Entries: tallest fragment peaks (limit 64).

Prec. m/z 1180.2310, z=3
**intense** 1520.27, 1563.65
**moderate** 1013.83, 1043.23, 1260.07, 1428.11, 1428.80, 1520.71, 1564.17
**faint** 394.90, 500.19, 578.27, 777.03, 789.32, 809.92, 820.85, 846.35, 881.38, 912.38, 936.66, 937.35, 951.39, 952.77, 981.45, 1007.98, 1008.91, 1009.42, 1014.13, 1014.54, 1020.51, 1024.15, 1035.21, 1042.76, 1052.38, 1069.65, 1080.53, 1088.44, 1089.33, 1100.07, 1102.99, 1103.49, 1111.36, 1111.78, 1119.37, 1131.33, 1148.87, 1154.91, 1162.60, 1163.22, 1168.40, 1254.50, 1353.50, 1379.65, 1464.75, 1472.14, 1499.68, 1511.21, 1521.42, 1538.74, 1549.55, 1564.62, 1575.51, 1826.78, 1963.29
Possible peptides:
  ADLISPSPPAASQVTSPSAADSPEWSDSSTRPQAK (90%)
PTMs: none
Share of listed intensity explained: 50%
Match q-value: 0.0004
Protein match: Mitochondrial inner membrane protease ATP23 (AB1Y20_021679, A0AB34JKG4)
Protein positions: 276-310
Measured neutral mass: 3537.671 Da
Residues the ladder does not order: A1-I4, P9-A11, S12-V14, S16-A19, A20-D21, S22-K35
Fragment annotation:
| m/z | ion |
|---|---|
| 1575.51 | y14 |
| 881.38 | y16^2+ +AD |
| 1052.38 | y20^2+ |
| 1102.99 | y21^2+ +T |
| 1260.07 | y24^2+ +SQV |
| 1379.65 | y27^2+ +PAA |
| 1428.11 | y28^2+ +P |
| 952.77 | y28^3+ |
| 1472.14 | y29^2+ +S |
| 981.45 | y29^3+ |
| 1520.27 | y30^2+ +P |
| 1013.83 | y30^3+ |
| 1563.65 | y31^2+ +S |
| 1043.23 | y31^3+ |
| 500.19 | b5 |
| 1020.51 | b11 |
| 951.39 | y18-18^2+ |
| 1511.21 | y30-18^2+ |
| 1007.98 | y30-18^3+ |

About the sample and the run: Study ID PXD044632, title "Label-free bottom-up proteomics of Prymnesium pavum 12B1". organism=Prymnesium parvum. Experimental condition: strain: 12B1; material: lyophilized cell pellet; extract: tryptic peptides (urea/SDS lysate). Digestion of the proteins employed trypsin. Spectra were acquired by CID fragmentation; the instrument was Orbitrap Fusion. Fragment masses are of low resolution, good to about 0.5 m/z.